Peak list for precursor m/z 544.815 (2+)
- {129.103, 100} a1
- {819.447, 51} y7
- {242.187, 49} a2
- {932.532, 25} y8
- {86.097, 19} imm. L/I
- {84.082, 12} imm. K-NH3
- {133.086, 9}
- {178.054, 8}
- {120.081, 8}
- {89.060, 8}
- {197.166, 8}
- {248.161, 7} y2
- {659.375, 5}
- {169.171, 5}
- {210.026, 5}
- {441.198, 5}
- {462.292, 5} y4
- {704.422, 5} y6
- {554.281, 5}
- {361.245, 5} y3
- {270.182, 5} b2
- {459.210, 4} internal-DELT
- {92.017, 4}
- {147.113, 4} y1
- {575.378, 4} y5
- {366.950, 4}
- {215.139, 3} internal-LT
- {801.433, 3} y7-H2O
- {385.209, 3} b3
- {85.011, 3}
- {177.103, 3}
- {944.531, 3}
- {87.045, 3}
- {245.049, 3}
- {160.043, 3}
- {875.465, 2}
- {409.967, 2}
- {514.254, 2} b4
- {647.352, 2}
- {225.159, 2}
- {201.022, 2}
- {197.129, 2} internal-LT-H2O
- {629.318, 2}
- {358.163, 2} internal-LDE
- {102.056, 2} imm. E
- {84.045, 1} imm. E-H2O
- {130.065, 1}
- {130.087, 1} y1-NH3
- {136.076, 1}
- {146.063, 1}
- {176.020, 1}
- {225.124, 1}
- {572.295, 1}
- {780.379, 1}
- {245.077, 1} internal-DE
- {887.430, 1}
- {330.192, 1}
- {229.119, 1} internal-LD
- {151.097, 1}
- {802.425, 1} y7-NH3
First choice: [Carbamidomethyl]-VLDELTLTK [more likely than not, 80%] / other [less likely, 20%]

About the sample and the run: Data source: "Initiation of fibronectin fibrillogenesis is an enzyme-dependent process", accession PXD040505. Organism(s): Homo sapiens. The proteins were cleaved with trypsin. Peptides were fragmented with HCD.